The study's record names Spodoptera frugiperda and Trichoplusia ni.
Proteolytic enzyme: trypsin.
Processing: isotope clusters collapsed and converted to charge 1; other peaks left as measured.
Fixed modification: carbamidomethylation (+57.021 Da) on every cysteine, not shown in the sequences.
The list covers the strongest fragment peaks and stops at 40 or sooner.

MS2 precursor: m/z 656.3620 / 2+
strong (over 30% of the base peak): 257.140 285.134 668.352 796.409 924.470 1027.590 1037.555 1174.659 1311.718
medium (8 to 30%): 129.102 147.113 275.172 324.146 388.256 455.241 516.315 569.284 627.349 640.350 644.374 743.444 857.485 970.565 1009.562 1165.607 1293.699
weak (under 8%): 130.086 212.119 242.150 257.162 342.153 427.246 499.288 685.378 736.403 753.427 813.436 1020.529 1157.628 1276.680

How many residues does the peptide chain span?
Number of residues: 11.

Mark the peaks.
ion	m/z
y1	147.113
y2	275.172
y3	388.256
y4	516.315
y5	644.374
y6	743.444
y7	857.485
y8	970.565
y9	1027.590
y10	1174.659
b2	285.134
b3	342.153
b4	455.241
b5	569.284
b6	668.352
b7	796.409
b8	924.470
b9	1037.555
b10	1165.607
y1-H2O	129.102
y1-NH3	130.086
y2-H2O	257.162
y4-NH3	499.288
y5-NH3	627.349
y10-NH3	1157.628
b3-H2O	324.146
b9-NH3	1020.529
a2	257.140
a4	427.246
a9	1009.562
precursor	1311.718
internal-QL	242.150

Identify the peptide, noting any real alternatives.
HFGINVQQLQK
Estimated probability: 99%
Competing matches: nothing close

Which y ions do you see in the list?
y1, y2, y3, y4, y5, y6, y7, y8, y9 and y10.

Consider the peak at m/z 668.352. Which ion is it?
The peak at m/z 668.352 belongs to b6, i.e. the first 6 residues (HFGINV), charge 1+.

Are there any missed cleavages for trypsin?
No, none.

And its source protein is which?
Ubiquitin carboxyl-terminal hydrolase (SFRICE_000703, A0A2H1VSJ8, Spodoptera frugiperda), residues 276 to 286 (not unique: other genes encoding it, 2).